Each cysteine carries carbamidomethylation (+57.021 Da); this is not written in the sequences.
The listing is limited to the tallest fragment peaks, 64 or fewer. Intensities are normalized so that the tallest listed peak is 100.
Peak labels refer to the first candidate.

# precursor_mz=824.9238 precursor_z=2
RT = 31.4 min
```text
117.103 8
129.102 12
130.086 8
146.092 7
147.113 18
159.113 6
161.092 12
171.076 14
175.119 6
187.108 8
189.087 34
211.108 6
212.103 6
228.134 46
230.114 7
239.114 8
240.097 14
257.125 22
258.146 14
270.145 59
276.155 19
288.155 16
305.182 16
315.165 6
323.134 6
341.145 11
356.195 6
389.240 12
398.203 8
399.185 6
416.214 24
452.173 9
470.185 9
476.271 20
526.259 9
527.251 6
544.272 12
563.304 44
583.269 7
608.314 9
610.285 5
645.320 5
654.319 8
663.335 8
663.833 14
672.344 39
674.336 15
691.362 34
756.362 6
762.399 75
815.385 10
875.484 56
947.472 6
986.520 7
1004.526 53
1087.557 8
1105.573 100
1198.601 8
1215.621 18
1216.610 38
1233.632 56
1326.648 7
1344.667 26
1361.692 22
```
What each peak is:
147.113,y1 +K
276.155,y2 +E
389.240,y3 +L
476.271,y4 +S
563.304,y5 +S
691.362,y6 +Q
762.399,y7 +A
875.484,y8 +L
1004.526,y9 +E
1105.573,y10 +T
1233.632,y11 +Q
1361.692,y12 +Q
189.087,b2 +TS
288.155,b3 +V
416.214,b4 +Q
544.272,b5 +Q
645.320,b6 +T
129.102,y1-H2O
130.086,y1-NH3
258.146,y2-H2O
674.336,y6-NH3
986.520,y9-H2O
1087.557,y10-H2O
1215.621,y11-H2O
1216.610,y11-NH3
608.314,y11-H2O 2+
1344.667,y12-NH3
672.344,y12-H2O 2+
171.076,b2-H2O
270.145,b3-H2O
398.203,b4-H2O
399.185,b4-NH3
526.259,b5-H2O
527.251,b5-NH3
161.092,a2
159.113,SV-CO internal
187.108,SV internal
212.103,QT-H2O internal
228.134,VQ internal
230.114,QT internal
257.125,QQ internal
315.165,SVQ internal
356.195,VQQ internal
Top candidate: TSVQQTELAQSSLEK, probability 99%
Calculated monoisotopic mass: 1647.8315 Da; Mass error: +0.9 ppm; Matched intensity: 85%; Bond coverage: 13 of 14; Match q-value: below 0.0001; Organism: Frankia alni; Order taken from the database: T1-S2

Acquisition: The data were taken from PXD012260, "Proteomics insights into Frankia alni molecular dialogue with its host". The specimen is from Frankia alni ACN14a. Sample details: strain: ACN14a. Peptides were produced with trypsin as the protease. Measurements were performed with Q Exactive as the instrument.